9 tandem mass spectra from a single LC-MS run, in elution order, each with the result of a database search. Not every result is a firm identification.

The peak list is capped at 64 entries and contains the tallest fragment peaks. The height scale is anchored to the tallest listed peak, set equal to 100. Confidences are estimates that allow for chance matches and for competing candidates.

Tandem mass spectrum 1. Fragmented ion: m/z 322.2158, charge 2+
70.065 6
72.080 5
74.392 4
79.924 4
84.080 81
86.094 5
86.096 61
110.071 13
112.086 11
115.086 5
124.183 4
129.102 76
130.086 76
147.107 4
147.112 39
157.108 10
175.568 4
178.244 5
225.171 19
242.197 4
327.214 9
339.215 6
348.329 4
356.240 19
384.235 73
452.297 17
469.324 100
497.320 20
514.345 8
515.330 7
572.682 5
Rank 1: no peptide assigned
Measured neutral mass: 642.417 Da

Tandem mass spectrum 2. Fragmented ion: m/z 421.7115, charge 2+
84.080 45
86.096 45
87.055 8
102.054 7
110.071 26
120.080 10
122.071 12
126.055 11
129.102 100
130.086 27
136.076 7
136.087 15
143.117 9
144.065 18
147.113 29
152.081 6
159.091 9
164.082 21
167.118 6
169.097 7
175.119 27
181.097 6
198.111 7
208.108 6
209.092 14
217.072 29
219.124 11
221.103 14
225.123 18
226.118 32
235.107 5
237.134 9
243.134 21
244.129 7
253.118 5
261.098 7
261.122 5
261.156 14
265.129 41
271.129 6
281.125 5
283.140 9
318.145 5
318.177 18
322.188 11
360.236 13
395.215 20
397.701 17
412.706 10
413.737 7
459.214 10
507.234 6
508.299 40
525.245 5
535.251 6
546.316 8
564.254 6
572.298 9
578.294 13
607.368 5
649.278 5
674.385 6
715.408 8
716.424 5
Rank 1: unassigned
Measured neutral mass: 841.408 Da

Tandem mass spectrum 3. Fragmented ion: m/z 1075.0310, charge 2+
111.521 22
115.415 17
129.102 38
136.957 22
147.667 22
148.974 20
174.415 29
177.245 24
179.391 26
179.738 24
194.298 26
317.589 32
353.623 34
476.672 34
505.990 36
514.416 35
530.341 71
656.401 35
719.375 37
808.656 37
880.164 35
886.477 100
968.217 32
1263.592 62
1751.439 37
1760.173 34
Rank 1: TGNAHLGHVFNDGPSDKGGLR
Certainty: 60%
Measured neutral mass: 2148.047 Da
Explained peaks: {"y5": 530.341, "y9": 886.477, "b12": 1263.592}

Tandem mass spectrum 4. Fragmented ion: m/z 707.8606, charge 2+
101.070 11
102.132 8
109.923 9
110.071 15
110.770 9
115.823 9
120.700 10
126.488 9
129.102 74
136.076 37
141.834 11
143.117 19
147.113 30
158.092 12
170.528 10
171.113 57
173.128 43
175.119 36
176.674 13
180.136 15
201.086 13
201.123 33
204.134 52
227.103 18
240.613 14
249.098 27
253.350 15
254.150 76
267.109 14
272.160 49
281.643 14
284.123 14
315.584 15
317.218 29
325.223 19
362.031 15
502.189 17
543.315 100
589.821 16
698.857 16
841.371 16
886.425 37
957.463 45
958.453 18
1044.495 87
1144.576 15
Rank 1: unassigned
Measured neutral mass: 1413.707 Da

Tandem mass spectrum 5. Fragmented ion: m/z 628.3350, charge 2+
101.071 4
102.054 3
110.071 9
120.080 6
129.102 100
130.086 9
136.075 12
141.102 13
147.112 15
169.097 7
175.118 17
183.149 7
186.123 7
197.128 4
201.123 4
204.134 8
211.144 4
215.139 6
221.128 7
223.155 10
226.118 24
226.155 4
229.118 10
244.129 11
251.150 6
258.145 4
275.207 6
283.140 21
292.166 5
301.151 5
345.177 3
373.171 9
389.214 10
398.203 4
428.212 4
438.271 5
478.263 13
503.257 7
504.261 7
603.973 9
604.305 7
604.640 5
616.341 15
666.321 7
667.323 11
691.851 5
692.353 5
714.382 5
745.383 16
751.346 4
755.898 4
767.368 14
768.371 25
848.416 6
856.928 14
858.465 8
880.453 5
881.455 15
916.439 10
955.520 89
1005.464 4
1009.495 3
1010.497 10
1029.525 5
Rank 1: no confident match
Measured neutral mass: 1254.655 Da
A peptide near this m/z would explain some peaks: GSVEITYNGQGK, charge 2, m/z 626.81; its peaks: y1 147.112, y2 204.134, b3 244.129, b4 373.171, y4 389.214, y5 503.257, y6 666.321, y7 767.368, y8 880.453, y9 1009.495

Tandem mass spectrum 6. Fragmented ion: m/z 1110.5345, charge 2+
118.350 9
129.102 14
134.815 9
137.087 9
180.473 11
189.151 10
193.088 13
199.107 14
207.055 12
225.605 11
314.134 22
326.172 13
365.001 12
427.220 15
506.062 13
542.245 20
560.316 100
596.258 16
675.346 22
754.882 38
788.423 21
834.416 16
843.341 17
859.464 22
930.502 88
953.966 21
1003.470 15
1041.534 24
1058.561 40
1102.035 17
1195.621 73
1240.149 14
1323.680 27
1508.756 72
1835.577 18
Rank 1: not identified
Measured neutral mass: 2219.054 Da

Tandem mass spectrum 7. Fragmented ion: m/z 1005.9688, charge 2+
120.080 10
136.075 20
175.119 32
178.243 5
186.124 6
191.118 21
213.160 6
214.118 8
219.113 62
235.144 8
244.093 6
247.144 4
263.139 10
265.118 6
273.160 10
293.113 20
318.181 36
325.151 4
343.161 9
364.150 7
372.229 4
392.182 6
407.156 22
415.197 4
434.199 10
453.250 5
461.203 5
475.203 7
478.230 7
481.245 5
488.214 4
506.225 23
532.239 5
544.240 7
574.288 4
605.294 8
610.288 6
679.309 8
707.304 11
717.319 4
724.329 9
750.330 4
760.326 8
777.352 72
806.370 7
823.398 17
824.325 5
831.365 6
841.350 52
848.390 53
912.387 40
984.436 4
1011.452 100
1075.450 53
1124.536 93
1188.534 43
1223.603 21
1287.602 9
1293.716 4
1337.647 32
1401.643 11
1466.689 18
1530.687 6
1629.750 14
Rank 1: not identified
Measured neutral mass: 2009.923 Da

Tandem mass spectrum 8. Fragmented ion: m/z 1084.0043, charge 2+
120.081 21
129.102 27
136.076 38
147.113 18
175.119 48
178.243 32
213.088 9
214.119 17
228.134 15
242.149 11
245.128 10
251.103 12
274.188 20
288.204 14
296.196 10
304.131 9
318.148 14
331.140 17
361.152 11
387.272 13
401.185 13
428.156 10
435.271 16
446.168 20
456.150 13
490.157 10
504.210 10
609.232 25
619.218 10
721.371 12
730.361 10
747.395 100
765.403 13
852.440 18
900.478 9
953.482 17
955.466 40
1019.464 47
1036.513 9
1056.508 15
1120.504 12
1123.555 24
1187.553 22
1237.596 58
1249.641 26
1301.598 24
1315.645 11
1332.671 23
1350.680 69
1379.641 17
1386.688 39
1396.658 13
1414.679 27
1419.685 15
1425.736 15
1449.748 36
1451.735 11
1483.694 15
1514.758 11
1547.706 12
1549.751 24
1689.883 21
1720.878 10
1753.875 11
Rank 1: not identified
Measured neutral mass: 2165.994 Da

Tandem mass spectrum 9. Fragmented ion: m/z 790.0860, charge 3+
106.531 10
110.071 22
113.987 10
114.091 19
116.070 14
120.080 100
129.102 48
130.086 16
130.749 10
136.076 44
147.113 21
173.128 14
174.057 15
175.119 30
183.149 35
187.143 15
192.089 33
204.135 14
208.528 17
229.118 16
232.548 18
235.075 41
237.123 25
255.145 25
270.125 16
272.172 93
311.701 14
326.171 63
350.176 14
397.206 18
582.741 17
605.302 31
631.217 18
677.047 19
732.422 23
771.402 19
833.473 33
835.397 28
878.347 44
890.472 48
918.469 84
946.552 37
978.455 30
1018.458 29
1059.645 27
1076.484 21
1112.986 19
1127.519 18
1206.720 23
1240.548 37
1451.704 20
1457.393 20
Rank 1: M(ox)SSLNSGIINEFLLTSELQKK
Certainty: 90%
Precursor error: +0.3 ppm
Explained intensity: 25%
Measured neutral mass: 2367.236 Da
Explained peaks: {"immonium F": 120.080, "y1-H2O": 129.102, "y1-NH3": 130.086, "y1": 147.113, "b2": 235.075, "y6": 732.422, "y7": 833.473, "y8": 946.552, "y9": 1059.645, "y10": 1206.720}

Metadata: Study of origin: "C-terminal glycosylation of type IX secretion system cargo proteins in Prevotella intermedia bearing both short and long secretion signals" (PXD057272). Organism: Prevotella intermedia ATCC 25611 = DSM 20706. The sample: strain: ATCC 25611; medium: brain-heart infusion and tryptic soy broth with hemin, vitamin K and cysteine; time: 24 h growth. Enzyme: trypsin. The instrument was Orbitrap Fusion Lumos.